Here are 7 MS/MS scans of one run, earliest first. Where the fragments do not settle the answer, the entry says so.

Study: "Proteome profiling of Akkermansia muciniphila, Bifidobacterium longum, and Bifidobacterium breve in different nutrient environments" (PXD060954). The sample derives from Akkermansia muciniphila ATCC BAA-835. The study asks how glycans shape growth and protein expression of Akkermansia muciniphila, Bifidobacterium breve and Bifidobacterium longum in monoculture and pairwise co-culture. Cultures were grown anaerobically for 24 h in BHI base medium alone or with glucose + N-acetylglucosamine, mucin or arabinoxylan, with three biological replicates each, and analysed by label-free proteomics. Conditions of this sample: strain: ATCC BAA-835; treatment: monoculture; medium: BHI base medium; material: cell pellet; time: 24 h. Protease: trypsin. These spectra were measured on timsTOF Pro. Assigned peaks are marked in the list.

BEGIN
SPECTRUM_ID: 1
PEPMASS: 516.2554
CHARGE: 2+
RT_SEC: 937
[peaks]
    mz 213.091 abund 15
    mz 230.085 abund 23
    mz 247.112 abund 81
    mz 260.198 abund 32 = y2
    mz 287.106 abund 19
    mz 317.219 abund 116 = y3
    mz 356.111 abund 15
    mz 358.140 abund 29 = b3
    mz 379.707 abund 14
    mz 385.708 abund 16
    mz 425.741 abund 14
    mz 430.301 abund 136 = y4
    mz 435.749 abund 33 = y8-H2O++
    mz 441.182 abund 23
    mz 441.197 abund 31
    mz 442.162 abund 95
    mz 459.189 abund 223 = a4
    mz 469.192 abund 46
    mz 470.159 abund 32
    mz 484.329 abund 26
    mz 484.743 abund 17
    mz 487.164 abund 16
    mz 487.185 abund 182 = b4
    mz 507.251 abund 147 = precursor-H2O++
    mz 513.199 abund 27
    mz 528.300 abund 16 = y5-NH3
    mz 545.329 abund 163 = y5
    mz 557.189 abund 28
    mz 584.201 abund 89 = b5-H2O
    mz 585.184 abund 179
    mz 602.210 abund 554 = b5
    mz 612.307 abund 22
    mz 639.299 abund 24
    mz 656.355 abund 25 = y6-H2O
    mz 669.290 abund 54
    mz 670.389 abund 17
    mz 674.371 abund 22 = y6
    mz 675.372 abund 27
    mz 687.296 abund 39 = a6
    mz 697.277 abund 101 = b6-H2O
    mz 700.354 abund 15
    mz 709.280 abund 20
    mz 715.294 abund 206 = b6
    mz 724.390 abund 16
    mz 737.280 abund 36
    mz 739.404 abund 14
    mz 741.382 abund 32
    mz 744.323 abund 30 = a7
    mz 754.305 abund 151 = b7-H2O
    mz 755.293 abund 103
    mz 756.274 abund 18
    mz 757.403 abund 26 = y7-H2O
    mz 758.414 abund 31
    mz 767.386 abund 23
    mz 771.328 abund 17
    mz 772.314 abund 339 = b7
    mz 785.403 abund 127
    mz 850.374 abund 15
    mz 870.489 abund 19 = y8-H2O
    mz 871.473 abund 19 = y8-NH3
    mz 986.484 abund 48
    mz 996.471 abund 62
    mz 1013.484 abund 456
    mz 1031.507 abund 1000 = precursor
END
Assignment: C(pyrocam)ITEDLGIK
Probability: 0.75
Also possible: none close

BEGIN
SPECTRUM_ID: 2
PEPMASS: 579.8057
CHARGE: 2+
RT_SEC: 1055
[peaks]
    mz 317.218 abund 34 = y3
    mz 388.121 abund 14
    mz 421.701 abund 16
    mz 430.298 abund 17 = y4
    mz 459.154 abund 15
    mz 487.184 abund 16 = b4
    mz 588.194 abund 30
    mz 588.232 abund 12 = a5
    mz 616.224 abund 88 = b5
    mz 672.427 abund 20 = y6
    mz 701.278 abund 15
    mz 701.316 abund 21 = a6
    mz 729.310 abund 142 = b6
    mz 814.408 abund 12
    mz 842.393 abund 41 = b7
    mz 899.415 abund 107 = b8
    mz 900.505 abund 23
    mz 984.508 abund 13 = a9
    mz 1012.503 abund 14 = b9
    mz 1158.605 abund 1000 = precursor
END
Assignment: M(ox)EE(-h2o)VEIIGIK
Probability: 0.45
Also possible: M(ox)E(-h2o)EVEIIGIK, 0.45
Too few site-determining ions to place the modification firmly.

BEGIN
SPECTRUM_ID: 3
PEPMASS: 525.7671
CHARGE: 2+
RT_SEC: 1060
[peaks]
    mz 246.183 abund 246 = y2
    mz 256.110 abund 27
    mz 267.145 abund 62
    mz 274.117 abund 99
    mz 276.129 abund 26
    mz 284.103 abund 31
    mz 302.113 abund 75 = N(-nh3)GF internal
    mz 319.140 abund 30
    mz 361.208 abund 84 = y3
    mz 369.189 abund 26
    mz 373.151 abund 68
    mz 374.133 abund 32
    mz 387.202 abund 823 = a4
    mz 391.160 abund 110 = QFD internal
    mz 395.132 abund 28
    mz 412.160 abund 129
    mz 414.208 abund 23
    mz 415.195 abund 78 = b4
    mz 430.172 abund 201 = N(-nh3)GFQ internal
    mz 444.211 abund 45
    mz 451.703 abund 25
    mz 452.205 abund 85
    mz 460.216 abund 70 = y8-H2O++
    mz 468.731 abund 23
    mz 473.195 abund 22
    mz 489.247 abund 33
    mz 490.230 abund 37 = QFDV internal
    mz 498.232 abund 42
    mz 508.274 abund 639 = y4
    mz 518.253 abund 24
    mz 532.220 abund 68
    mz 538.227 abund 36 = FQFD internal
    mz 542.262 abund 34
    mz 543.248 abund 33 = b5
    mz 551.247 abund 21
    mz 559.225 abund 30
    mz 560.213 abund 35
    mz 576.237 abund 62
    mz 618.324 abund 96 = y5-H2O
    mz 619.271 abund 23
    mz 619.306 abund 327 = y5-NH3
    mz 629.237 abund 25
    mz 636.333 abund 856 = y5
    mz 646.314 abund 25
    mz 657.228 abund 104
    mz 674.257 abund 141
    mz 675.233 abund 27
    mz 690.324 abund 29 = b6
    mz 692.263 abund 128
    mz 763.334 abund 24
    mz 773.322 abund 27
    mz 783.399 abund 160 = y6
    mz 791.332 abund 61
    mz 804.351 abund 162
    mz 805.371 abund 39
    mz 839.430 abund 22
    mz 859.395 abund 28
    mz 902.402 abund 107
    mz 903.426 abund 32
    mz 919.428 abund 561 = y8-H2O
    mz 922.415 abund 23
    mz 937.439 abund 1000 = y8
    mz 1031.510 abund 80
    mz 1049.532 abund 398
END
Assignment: IN(-nh3)GFQFDVK
Probability: 0.70
Also possible: none close

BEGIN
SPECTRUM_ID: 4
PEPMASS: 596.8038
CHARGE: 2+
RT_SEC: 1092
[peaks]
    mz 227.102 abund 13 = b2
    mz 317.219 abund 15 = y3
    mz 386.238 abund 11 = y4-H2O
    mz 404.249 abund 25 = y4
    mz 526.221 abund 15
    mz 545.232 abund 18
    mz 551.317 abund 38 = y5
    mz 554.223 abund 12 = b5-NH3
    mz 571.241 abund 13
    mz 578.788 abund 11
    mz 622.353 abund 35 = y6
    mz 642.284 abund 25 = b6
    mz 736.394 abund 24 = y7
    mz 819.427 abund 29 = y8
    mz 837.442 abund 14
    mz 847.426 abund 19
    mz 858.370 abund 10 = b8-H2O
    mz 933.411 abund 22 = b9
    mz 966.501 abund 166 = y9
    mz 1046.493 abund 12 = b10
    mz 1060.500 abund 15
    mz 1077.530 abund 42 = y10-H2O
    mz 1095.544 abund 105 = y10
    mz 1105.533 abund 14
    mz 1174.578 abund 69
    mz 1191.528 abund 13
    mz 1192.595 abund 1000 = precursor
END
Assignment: PEFT(-h2o)NAFSGLK
Probability: 0.80
Also possible: none close

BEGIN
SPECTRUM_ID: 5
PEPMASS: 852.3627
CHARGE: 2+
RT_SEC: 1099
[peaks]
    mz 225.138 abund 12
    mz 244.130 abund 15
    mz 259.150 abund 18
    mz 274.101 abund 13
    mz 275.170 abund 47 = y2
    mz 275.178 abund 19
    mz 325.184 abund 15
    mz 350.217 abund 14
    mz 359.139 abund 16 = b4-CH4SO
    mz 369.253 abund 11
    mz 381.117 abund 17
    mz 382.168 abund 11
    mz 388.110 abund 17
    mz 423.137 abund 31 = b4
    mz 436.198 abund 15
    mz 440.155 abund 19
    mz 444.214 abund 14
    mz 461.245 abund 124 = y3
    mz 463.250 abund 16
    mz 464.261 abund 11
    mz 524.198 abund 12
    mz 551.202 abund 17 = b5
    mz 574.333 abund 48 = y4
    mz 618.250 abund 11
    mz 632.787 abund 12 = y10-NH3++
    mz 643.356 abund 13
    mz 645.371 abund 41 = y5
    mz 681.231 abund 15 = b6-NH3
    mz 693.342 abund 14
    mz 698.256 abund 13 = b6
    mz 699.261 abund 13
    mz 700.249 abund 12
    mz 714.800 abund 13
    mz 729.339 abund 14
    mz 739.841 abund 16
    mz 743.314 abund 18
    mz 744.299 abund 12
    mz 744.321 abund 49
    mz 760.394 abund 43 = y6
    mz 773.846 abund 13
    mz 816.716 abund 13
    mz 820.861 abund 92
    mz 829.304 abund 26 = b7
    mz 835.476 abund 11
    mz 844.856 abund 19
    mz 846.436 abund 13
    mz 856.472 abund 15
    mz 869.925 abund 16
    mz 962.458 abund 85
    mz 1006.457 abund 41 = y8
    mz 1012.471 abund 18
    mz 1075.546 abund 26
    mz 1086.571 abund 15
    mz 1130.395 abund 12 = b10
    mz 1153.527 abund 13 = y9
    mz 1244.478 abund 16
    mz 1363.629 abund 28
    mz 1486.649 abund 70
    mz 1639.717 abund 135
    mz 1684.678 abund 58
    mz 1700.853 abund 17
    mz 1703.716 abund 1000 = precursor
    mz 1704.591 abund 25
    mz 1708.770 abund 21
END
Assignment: SM(ox)GMQFMDDAIWQK
Probability: 0.45
Also possible: AMGM(diox)QFMDDAIWQK, 0.35; AM(diox)GMQFMDDAIWQK, 0.05

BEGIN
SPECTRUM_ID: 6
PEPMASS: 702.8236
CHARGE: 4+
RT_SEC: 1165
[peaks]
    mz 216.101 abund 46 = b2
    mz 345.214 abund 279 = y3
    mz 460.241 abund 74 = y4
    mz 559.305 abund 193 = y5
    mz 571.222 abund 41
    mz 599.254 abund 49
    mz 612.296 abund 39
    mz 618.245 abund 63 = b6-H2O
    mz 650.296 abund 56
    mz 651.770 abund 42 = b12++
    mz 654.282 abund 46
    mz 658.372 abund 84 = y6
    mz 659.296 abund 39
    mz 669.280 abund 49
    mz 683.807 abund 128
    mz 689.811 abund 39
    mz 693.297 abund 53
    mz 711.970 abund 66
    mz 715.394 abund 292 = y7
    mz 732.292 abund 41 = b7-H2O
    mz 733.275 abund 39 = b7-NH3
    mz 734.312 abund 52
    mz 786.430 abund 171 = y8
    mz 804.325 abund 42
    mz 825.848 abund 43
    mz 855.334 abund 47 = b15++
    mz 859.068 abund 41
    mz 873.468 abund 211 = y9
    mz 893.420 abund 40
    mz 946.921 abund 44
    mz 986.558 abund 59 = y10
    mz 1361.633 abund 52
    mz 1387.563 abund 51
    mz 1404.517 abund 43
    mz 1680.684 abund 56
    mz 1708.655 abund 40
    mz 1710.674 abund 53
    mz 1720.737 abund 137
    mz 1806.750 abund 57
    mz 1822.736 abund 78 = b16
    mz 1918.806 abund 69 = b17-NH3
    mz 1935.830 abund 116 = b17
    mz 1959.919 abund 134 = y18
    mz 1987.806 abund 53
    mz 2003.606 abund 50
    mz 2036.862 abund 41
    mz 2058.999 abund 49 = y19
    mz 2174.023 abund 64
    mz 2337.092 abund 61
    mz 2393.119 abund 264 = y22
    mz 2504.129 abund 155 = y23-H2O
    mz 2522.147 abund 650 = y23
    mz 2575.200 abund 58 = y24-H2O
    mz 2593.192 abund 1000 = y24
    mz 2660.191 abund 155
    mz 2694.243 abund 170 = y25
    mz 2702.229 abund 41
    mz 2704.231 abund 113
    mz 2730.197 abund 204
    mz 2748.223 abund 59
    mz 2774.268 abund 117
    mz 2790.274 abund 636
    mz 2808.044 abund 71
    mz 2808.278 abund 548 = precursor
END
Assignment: NTAEGYNVATDKYEDLLSAGVVDPTK + a calcium ion in place of two protons (+37.947 Da) (site open)
Probability: 0.90
Also possible: none close

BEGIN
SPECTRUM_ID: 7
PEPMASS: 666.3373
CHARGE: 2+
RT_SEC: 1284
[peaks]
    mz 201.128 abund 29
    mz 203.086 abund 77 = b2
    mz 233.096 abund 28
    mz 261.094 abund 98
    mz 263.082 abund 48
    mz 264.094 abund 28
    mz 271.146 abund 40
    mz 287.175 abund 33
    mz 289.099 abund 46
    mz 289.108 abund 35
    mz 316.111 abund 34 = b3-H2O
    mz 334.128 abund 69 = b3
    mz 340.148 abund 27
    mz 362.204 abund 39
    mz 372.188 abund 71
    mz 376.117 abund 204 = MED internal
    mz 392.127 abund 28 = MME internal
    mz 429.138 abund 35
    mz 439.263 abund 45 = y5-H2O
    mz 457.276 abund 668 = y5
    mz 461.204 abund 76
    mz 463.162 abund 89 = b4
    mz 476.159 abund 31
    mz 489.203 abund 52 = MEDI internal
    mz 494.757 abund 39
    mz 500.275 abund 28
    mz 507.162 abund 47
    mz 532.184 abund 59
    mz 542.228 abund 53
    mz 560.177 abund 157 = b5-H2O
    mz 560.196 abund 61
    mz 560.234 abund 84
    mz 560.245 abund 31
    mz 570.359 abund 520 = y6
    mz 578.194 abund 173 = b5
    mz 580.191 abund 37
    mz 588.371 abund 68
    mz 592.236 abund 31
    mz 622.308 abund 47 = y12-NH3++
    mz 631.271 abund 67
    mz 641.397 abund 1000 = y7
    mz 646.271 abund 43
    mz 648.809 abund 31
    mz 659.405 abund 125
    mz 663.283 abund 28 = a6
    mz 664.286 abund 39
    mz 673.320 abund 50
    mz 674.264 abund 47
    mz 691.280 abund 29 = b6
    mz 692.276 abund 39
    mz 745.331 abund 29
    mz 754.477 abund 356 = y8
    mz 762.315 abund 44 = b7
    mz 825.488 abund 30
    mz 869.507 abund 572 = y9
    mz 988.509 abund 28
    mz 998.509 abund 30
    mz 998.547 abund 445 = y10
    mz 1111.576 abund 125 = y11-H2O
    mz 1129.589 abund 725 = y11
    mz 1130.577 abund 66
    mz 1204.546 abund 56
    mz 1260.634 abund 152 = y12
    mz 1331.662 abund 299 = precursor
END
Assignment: AMMEDIAILT(-h2o)GGK
Probability: 0.65
Also possible: none close